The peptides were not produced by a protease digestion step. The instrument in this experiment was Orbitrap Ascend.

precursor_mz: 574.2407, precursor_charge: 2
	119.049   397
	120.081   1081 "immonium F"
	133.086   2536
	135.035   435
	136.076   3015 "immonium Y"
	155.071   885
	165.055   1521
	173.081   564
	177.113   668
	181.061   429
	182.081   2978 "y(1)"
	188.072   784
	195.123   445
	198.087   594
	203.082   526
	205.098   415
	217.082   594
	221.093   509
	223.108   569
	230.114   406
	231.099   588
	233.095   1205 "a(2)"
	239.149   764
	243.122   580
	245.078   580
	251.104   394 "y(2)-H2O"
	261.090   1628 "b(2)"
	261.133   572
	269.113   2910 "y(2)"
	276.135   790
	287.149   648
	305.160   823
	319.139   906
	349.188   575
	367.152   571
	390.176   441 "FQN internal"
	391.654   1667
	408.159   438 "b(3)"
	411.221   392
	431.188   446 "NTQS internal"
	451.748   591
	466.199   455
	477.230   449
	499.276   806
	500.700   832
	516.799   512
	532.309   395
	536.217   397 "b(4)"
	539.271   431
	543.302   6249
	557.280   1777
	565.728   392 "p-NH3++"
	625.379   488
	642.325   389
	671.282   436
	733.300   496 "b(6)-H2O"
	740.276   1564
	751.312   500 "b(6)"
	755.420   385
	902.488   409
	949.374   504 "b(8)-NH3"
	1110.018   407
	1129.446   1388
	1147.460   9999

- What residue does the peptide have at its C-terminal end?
  Residue: tyrosine (Y).

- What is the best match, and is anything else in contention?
  MEFQNTQSY
Confidence in the match: 0.99
Other candidates: none

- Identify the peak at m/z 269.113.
  The annotation at m/z 269.113 is y(2), which stands for the last 2 residues (SY), charge 1+.

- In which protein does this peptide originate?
  FERM, ARHGEF and pleckstrin domain-containing protein 2 (FARP2, O94887), residues 87 to 95.